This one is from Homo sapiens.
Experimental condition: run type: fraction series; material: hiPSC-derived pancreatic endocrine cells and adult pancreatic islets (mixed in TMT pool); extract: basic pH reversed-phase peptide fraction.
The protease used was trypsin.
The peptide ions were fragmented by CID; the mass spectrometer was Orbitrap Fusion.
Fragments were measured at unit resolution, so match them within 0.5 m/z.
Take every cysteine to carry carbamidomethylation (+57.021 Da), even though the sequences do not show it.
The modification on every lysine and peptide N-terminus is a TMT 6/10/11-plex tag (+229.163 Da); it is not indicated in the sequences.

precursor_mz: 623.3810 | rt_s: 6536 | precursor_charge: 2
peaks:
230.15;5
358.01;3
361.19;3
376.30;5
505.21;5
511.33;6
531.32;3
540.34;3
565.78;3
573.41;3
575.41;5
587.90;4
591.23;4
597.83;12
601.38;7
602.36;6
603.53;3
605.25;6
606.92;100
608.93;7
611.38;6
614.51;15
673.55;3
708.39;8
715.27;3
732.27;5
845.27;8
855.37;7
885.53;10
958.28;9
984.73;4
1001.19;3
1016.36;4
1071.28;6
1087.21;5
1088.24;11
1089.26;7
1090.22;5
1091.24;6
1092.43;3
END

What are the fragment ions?
601.38 (y5); 885.53 (y8 +GIN); 361.19 (b1 +M); 531.32 (b3 +GI); 732.27 (b5 +NS); 845.27 (b6 +I); 958.28 (b7 +L); 614.51 (precursor-H2O++)

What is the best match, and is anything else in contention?
MGINSILLR [very high]

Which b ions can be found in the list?
b1, b3, b5, b6 and b7.

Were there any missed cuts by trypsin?
Count: 0.